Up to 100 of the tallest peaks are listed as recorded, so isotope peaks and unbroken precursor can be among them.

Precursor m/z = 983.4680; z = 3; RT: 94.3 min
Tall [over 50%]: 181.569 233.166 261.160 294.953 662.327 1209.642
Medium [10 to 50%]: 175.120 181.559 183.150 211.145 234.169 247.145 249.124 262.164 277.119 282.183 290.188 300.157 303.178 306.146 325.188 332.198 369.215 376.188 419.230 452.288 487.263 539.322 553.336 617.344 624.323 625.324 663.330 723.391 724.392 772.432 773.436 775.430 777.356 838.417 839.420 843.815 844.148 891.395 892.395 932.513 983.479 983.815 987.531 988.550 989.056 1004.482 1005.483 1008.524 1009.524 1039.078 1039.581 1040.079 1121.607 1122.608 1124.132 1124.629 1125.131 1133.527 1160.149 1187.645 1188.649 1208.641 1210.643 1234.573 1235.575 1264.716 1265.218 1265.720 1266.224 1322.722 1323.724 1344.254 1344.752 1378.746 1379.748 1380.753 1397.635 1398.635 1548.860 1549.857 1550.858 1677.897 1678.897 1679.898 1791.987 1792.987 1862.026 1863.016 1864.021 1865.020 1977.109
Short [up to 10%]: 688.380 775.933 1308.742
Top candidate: FEVFVATK[Acetyl]EIC[Carbamidomethyl]NAYTELNDPFDQR - confident, 99%
Modifications: acetylation on K8 and carbamidomethylation on C11
Molecular formula: C132H194N32O43S
Precursor error: +4.2 ppm
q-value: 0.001
Order not fixed by the main ion series: F1-E2, F4-A13, P20-D22
Marked peaks: y_1 at 175.120 | a_2 at 249.124 | b_2 at 277.119 | y_2 at 303.178 | b_3 at 376.188 | y_5 at 662.327 | y_5 M+1 at 663.330 | y_6 at 777.356 | y_7 at 891.395 | y_7 M+1 at 892.395 | y_8 at 1004.482 | y_8 M+1 at 1005.483 | y_9 at 1133.527 | y_10 at 1234.573 | y_10 M+1 at 1235.575 | y_11 at 1397.635 | y_11 M+1 at 1398.635

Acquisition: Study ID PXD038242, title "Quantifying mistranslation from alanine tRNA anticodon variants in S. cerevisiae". Species sampled: Saccharomyces cerevisiae. Sample conditions: material: cells; medium: medium lacking leucine and uracil. The proteins were cleaved with trypsin. Which instrument and fragmentation? Orbitrap Eclipse and HCD.